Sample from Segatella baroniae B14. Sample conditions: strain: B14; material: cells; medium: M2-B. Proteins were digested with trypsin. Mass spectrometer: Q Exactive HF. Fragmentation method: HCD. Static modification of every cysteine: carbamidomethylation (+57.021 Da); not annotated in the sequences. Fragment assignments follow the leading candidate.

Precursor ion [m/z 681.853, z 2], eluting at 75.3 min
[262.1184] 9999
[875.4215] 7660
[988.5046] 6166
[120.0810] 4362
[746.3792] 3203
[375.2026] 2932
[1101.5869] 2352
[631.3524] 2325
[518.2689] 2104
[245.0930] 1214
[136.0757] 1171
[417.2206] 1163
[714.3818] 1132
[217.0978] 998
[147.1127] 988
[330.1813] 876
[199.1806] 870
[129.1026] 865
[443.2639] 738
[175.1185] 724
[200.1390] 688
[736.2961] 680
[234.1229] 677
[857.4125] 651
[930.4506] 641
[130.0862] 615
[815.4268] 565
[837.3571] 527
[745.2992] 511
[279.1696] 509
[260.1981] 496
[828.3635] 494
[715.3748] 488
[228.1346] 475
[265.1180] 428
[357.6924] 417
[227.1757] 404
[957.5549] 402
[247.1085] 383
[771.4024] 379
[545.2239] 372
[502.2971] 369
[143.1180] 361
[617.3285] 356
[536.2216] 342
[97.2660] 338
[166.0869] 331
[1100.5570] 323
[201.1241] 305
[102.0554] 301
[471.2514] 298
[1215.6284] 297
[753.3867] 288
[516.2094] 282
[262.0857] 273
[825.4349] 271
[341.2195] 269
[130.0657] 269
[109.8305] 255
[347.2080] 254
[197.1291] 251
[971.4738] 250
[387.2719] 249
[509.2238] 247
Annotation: 175.12 (y1 +R) | 417.22 (y4 +GAN) | 518.27 (y5 +T) | 631.35 (y6 +I) | 746.38 (y7 +D) | 875.42 (y8 +E) | 988.50 (y9 +I) | 1101.59 (y10 +I) | 1215.63 (y11 +N) | 262.12 (b2 +FN) | 375.20 (b3 +I) | 617.33 (b5 +IE) | 857.41 (y8-H2O) | 971.47 (y9-NH3) | 245.09 (b2-NH3) | 234.12 (a2) | 347.21 (a3) | 199.18 (int(II-CO)) | 200.14 (int(NI-CO)) | 227.18 (int(II)) | 228.13 (int(NI)) | 341.22 (int(NII)) | 102.06 (Imm-E) | 120.08 (Imm-F)
Proposed sequence: FNIIEDITGANR, 0.99
Mods: none
Theoretical neutral mass: 1361.6939 Da
Intensity explained: 72%
Bonds covered: 9 of 11
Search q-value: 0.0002
From protein: Uncharacterized protein (PBR_1497, D8DTR3)
Order not fixed by the main ion series: G9-N11